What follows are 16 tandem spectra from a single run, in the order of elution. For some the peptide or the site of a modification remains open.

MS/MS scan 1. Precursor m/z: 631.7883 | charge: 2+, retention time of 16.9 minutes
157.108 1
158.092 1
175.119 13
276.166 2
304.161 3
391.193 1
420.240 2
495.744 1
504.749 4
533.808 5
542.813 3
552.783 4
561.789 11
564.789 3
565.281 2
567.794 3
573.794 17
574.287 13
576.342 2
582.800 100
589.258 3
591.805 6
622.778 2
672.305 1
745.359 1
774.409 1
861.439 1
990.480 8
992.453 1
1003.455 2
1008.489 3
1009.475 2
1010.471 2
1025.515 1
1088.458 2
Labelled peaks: 175.119 (y1), 391.193 (y3), 420.240 (b1), 576.342 (b2), 1088.458 (b6), 157.108 (y1-H2O), 158.092 (y1-NH3), 589.258 (y5-H3PO4), 745.359 (y6-H3PO4), 774.409 (b4-H3PO4), 990.480 (b6-H3PO4), 495.744 (b6-H3PO4(2+)), 582.800 (parent-H3PO4(2+)), 622.778 (parent-H2O(2+))
Matches:
* [+304.2071]-DRS[+79.9663]ETDR (prob. 0.95)

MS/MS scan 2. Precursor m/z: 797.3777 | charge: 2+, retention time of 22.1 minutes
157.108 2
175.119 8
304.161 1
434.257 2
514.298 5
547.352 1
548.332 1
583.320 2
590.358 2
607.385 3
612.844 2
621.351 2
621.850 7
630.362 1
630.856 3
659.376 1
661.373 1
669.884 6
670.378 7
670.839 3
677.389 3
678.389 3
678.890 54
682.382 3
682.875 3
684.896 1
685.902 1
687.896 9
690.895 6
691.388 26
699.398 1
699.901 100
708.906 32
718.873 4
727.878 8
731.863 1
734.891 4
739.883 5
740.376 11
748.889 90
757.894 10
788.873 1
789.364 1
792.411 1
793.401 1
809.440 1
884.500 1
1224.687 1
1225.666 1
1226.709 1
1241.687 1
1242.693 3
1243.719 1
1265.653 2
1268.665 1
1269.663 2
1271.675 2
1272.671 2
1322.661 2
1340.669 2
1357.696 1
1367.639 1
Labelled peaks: none
Matches: unknown

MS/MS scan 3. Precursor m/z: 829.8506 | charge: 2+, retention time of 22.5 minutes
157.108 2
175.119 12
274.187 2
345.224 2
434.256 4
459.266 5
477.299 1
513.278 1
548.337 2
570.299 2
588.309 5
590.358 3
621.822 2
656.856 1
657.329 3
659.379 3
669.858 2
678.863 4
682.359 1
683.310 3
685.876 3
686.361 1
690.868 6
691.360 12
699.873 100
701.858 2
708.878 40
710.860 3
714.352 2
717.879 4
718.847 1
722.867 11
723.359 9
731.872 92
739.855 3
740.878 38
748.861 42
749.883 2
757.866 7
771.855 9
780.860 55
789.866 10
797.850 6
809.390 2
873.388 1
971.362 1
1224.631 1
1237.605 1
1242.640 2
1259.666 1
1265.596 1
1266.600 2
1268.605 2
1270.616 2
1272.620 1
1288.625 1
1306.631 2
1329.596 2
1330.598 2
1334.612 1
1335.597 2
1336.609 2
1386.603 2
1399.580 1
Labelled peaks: 175.119 (y1), 274.187 (y2), 345.224 (y3), 459.266 (y4), 588.309 (y5), 434.256 (b1), 590.358 (b2), 157.108 (y1-H2O), 570.299 (y5-H2O), 657.329 (y6-H3PO4), 971.362 (y8-H3PO4), 659.379 (b3-H3PO4), 1386.603 (b9-H3PO4), 780.860 (parent-H3PO4(2+)), 797.850 (parent-CH4SO(2+))
Matches:
* [+304.2071]-ERS[+79.9663]M[+15.9949]S[+79.9663]ENAVR (prob. 0.99)

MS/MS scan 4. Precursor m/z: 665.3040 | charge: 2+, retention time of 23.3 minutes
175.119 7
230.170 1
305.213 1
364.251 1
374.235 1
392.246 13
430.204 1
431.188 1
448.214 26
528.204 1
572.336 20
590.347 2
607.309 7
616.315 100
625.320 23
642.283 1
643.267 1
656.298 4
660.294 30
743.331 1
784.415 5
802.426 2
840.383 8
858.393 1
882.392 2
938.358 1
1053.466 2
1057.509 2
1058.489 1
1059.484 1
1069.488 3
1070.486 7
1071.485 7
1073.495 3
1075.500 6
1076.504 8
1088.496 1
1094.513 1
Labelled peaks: 175.119 (y1), 448.214 (y4), 660.294 (y6), 938.358 (y8), 392.246 (b1), 882.392 (b5), 430.204 (y4-H2O), 431.188 (y4-NH3), 642.283 (y6-H2O), 643.267 (y6-NH3), 743.331 (y7-H3PO4), 840.383 (y8-H3PO4), 572.336 (b3-H3PO4), 784.415 (b5-H3PO4), 1057.509 (b8-H3PO4), 364.251 (a1), 616.315 (parent-H3PO4(2+)), 656.298 (parent-H2O(2+)), 305.213 (cleaved tag)
Matches:
* [+304.2071]-SPT[+79.9663]PDGSER (prob. 0.99)

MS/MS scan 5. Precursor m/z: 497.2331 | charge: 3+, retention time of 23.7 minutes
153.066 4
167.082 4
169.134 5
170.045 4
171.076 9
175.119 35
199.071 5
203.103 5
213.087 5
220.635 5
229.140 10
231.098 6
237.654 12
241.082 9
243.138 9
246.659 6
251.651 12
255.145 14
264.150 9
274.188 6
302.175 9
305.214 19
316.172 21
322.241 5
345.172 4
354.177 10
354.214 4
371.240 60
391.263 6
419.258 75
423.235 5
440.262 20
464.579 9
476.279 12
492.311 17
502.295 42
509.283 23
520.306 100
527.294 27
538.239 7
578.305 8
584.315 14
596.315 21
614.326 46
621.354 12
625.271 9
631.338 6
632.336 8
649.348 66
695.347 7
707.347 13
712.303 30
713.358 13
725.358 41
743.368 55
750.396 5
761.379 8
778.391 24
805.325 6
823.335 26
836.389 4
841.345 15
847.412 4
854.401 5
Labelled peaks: 175.119 (y1), 274.188 (y2), 371.240 (y3), 538.239 (y4), 625.271 (y5), 712.303 (y6), 841.345 (y7), 419.258 (b1), 520.306 (b2), 649.348 (b3), 778.391 (b4), 354.214 (y3-NH3), 440.262 (y4-H3PO4), 220.635 (y4-H3PO4(2+)), 527.294 (y5-H3PO4), 264.150 (y5-H3PO4(2+)), 614.326 (y6-H3PO4), 743.368 (y7-H3PO4), 823.335 (y7-H2O), 502.295 (b2-H2O), 631.338 (b3-H2O), 847.412 (b5-H2O), 391.263 (a1), 492.311 (a2), 621.354 (a3), 750.396 (a4), 464.579 (parent-H3PO4(3+)), 203.103 (int. TE-CO), 213.087 (int. TE-H2O), 231.098 (int. TE), 305.214 (cleaved tag)
Matches:
* [+304.2071]-NTEESSS[+79.9663]PVR (prob. 0.99)

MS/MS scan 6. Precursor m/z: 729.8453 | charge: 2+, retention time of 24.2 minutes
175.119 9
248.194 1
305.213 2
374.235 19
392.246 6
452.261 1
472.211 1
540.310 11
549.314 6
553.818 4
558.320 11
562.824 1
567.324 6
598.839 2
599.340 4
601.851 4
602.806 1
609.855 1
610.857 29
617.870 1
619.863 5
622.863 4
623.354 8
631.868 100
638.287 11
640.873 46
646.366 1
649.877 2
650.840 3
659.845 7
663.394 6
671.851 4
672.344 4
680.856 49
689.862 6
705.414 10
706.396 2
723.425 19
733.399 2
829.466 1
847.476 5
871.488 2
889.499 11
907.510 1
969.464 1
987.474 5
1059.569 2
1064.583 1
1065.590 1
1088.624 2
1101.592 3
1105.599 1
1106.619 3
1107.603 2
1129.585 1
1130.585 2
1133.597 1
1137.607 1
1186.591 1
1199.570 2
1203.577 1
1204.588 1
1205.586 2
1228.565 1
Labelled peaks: 175.119 (y1), 723.425 (y6), 987.474 (y8), 472.211 (b1), 705.414 (y6-H2O), 706.396 (y6-NH3), 889.499 (y8-H3PO4), 969.464 (y8-H2O), 638.287 (b3-H3PO4), 1186.591 (b8-H3PO4), 680.856 (parent-H3PO4(2+)), 452.261 (int. PPTR), 549.314 (int. PPPTR), 305.213 (cleaved tag)
Matches:
* [+304.2071]-S[+79.9663]PS[+79.9663]PPPTRR (prob. 0.40)
* other (prob. 0.60)

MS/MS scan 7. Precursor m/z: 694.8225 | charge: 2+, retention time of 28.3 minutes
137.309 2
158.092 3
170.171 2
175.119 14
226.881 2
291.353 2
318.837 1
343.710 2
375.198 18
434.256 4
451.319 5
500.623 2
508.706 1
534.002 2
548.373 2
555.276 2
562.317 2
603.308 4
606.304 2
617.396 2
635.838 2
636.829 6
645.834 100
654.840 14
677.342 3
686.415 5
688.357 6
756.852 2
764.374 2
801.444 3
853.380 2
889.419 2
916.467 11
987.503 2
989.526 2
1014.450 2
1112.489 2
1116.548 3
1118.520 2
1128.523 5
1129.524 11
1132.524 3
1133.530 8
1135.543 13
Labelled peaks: 175.119 (y1), 375.198 (y3), 603.308 (y5), 434.256 (b1), 562.317 (b2), 1014.450 (b6), 158.092 (y1-NH3), 688.357 (b4-H3PO4), 801.444 (b5-H3PO4), 916.467 (b6-H3PO4), 987.503 (b7-H3PO4), 1116.548 (b8-H3PO4), 645.834 (parent-H3PO4(2+))
Matches:
* [+304.2071]-EQGS[+79.9663]LDAER (prob. 0.95)

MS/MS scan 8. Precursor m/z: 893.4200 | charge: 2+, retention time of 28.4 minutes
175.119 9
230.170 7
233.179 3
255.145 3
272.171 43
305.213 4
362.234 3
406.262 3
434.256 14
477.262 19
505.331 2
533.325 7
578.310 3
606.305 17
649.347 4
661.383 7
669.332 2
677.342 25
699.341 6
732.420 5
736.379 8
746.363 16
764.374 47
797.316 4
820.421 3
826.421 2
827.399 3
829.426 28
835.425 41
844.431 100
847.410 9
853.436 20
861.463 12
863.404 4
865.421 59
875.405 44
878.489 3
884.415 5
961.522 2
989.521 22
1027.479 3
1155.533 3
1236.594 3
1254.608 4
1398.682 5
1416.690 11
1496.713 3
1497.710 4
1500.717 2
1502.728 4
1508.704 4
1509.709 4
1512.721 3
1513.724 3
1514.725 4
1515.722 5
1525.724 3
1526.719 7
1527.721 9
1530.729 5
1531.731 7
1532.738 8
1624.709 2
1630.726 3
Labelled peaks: 175.119 (y1), 272.171 (y2), 797.316 (y7), 434.256 (b1), 533.325 (b2), 661.383 (b3), 732.420 (b4), 861.463 (b5), 989.521 (b6), 255.145 (y2-NH3), 699.341 (y7-H3PO4), 827.399 (y8-H3PO4), 1027.479 (y10-H3PO4), 1155.533 (y11-H3PO4), 1254.608 (y12-H3PO4), 1416.690 (b11-H3PO4), 406.262 (a1), 505.331 (a2), 961.522 (a6), 844.431 (parent-H3PO4(2+)), 884.415 (parent-H2O(2+)), 305.213 (cleaved tag)
Matches:
* [+304.2071]-EVQAEQPSSSS[+79.9663]PR (prob. 0.85)
* other (prob. 0.15)

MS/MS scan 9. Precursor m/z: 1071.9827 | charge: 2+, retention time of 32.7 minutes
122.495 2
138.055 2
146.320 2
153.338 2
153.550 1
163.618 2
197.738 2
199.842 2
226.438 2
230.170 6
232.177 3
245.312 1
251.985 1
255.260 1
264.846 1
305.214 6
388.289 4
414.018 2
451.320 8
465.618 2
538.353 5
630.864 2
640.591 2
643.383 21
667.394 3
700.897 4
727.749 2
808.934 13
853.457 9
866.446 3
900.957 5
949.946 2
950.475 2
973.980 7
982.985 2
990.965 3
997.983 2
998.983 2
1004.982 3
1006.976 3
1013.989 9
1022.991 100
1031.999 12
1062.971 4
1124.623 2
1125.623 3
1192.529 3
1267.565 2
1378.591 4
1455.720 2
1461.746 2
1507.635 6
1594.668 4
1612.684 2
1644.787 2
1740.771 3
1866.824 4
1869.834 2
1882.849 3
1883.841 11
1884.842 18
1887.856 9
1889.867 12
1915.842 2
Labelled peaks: none
Matches: no reliable match

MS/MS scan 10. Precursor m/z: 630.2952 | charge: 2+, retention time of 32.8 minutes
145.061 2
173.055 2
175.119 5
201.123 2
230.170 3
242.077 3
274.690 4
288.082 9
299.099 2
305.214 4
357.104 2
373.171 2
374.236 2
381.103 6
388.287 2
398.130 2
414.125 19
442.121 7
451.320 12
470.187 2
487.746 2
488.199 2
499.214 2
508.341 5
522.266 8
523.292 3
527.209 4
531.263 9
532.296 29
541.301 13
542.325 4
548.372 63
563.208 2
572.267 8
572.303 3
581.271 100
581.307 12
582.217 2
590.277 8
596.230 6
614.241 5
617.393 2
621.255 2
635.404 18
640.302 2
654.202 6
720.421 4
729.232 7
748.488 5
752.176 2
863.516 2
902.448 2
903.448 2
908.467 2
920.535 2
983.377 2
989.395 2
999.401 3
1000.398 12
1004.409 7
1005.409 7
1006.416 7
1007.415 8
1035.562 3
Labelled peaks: none
Matches: none found

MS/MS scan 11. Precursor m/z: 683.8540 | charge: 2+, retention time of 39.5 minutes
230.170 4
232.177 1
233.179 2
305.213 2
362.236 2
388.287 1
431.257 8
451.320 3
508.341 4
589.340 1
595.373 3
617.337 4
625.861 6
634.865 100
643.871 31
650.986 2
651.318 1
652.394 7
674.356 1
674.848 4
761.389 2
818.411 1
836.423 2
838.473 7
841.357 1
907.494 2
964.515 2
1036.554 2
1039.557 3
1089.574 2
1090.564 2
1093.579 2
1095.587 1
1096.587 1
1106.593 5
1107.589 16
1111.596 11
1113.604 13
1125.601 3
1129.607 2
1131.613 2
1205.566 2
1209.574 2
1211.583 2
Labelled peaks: 451.320 (y1), 508.341 (y2), 595.373 (y3), 652.394 (y4), 838.473 (y5), 362.236 (b1), 907.494 (y6-H3PO4), 431.257 (b2-H3PO4), 617.337 (b3-H3PO4), 674.356 (b4-H3PO4), 761.389 (b5-H3PO4), 841.357 (b5-H2O), 818.411 (b6-H3PO4), 634.865 (parent-H3PO4(2+)), 674.848 (parent-H2O(2+)), 305.213 (cleaved tag)
Matches:
* [+304.2071]-GS[+79.9663]WGSGK[+304.2071] (prob. 0.99)

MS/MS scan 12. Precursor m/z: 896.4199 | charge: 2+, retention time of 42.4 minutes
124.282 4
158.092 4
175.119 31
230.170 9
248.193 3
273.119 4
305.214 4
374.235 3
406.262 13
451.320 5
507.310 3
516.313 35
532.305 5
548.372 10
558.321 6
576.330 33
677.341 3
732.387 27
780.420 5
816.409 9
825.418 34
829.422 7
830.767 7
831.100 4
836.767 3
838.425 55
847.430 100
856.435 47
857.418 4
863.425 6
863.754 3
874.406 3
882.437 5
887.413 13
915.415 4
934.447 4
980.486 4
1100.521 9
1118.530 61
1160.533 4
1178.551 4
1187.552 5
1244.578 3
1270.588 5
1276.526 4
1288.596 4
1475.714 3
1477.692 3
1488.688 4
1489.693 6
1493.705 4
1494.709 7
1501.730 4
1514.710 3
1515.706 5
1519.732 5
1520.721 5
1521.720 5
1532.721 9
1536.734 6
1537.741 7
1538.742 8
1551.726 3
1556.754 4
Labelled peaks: 175.119 (y1), 516.313 (y4), 732.387 (y6), 934.447 (y8), 1118.530 (y10), 406.262 (b1), 507.310 (b2), 1276.526 (b9), 158.092 (y1-NH3), 273.119 (y2-NH3), 1100.521 (y10-H2O), 1187.552 (y11-H3PO4), 1288.596 (y12-H3PO4), 576.330 (b3-H3PO4), 1178.551 (b9-H3PO4), 1519.732 (b12-H3PO4), 887.413 (parent-H2O(2+)), 305.214 (cleaved tag)
Matches:
* [+304.2071]-TTS[+79.9663]PSSDTDLLDR (prob. 0.99)

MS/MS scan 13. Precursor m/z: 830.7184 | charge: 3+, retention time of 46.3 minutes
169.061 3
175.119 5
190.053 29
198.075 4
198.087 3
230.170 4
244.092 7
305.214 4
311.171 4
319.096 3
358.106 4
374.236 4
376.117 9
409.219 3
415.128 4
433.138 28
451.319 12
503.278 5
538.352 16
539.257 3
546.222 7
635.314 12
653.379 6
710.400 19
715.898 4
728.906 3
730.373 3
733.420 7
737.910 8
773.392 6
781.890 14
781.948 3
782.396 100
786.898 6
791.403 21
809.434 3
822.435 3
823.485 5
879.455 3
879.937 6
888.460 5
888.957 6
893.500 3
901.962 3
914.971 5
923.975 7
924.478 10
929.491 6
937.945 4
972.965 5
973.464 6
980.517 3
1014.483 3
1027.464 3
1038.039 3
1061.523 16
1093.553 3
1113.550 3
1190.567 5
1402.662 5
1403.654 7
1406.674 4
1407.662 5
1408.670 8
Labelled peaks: 451.319 (y1), 538.352 (y2), 653.379 (y3), 710.400 (y4), 823.485 (y5), 786.898 (y11(2+)), 879.937 (y13(2+)), 972.965 (y15(2+)), 190.053 (b1), 319.096 (b2), 376.117 (b3), 433.138 (b4), 546.222 (b5), 737.910 (y11-H3PO4(2+)), 888.460 (y14-H3PO4(2+)), 923.975 (y15-H3PO4(2+)), 980.517 (y16-H3PO4(2+)), 358.106 (b3-H2O), 415.128 (b4-H2O), 244.092 (int. EGG), 305.214 (cleaved tag), 888.957 (y14-H3PO4(2+) isotope), 924.478 (y15-H3PO4(2+) isotope), 973.464 (y15(2+) isotope)
Matches:
* [+42.0106]-M[+15.9949]EGGLADGEPDRTS[+79.9663]LLGDSK[+304.2071] (prob. 0.70)
* [+42.0106]-M[+15.9949]EGGLADGEPDRT[+79.9663]SLLGDSK[+304.2071] (prob. 0.30)

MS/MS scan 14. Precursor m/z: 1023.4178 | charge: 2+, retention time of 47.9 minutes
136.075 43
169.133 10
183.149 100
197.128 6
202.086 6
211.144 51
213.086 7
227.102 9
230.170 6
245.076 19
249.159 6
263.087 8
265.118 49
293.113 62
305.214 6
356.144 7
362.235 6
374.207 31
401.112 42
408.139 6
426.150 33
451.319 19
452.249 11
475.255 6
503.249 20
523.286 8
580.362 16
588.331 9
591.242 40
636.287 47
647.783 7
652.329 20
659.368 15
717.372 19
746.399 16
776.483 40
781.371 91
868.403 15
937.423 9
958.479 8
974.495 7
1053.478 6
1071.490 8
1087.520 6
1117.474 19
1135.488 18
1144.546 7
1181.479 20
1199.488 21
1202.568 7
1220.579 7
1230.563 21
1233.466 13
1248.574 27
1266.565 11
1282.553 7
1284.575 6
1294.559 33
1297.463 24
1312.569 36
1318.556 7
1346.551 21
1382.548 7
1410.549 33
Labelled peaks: 263.087 (y2), 426.150 (y3), 636.287 (y5), 452.249 (b1), 523.286 (b2), 652.329 (b3), 781.371 (b4), 868.403 (b5), 1297.463 (b8), 1410.549 (b9), 245.076 (y2-H2O), 408.139 (y3-H2O), 588.331 (b3-CH4SO), 717.372 (b4-CH4SO), 937.423 (b6-H3PO4), 1199.488 (b8-H3PO4), 1233.466 (b8-CH4SO), 1312.569 (b9-H3PO4), 1346.551 (b9-CH4SO), 1382.548 (a9), 374.207 (int. PIY), 503.249 (int. PIYE), 136.075 (imm Y), 305.214 (cleaved tag)
Matches:
* [+304.2071]-M[+15.9949]AEESS[+79.9663]M[+15.9949]DLPIYED (prob. 0.95)

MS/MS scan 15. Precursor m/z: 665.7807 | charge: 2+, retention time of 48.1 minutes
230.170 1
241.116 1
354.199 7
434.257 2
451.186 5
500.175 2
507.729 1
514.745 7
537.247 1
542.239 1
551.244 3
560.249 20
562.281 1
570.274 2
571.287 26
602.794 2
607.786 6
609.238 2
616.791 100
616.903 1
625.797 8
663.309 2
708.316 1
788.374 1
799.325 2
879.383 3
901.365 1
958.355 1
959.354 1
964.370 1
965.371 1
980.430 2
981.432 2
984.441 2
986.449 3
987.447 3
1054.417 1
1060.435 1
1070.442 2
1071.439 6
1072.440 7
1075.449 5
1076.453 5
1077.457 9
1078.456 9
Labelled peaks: none
Matches: no confident match

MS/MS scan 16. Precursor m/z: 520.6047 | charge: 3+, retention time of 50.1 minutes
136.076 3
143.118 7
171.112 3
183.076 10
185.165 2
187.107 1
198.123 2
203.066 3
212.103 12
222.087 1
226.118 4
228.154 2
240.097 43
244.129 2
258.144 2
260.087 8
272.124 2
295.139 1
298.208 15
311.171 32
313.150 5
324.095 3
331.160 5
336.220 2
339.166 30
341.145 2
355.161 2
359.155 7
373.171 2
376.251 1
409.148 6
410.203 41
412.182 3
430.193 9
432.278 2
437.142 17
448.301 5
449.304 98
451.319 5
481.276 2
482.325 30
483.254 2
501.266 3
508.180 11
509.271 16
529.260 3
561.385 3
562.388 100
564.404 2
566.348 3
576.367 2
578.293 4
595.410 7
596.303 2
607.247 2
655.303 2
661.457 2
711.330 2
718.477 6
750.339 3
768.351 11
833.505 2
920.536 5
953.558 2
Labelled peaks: none
Matches: no peptide assigned

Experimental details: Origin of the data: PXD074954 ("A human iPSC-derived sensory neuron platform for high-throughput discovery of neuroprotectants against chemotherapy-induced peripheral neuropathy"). Sample source (organism): Homo sapiens. The study builds a human iPSC-derived sensory neuron model of paclitaxel-induced axon degeneration and screens kinase inhibitors for neuroprotection, identifying STE20 kinases (MAP4K4, MINK1, TNIK) as targets. This dataset holds the 24 high-pH reversed-phase fractions of one TMTpro 18plex phosphoproteome multiplex, in which the compared conditions are mixed within each run. Sample conditions: run type: fraction series; extract: Fe-NTA phosphopeptide enrichment; fraction: 17. Protease used: trypsin. Acquired on Orbitrap Ascend with HCD.